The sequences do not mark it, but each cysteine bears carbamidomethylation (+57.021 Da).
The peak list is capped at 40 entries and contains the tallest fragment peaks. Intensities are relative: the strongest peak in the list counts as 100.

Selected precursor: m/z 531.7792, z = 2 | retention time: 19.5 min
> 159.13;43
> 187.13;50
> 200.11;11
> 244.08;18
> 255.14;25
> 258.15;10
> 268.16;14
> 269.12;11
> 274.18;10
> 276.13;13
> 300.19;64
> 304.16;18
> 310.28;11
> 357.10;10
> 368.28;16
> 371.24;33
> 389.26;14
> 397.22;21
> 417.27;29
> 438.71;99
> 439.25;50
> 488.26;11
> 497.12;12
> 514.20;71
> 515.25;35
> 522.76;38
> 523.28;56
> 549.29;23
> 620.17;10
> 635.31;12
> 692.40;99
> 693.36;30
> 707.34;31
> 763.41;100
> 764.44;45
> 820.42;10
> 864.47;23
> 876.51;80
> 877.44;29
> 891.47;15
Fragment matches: 310.28 (y2 +YK) | 397.22 (y3 +S) | 635.31 (y5 +TH) | 692.40 (y6 +G) | 763.41 (y7 +A) | 876.51 (y8 +I) | 438.71 (y8++) | 488.26 (y9++ +V) | 187.13 (b2 +SV) | 300.19 (b3 +I) | 371.24 (b4 +A) | 159.13 (a2) | 523.28 (parent-H2O++) | 693.36 (y6 iso1) | 764.44 (y7 iso1) | 877.44 (y8 iso1)
Possible peptides:
1) SVIAGTHSYK | confident, 99%
Error: -6.3 ppm
Cleavages seen: 7 of 9
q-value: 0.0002
Protein: Calmodulin (AB1Y20_006987, A0AB34IZV6)
Neutral mass: 1061.544 Da

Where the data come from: Source organism: Prymnesium parvum. Sample conditions: strain: 12B1; material: lyophilized cell pellet; extract: tryptic peptides (urea/SDS lysate). For digestion, trypsin was used. Instrument: Orbitrap Fusion, CID. Fragment masses are of low resolution, good to about 0.5 m/z.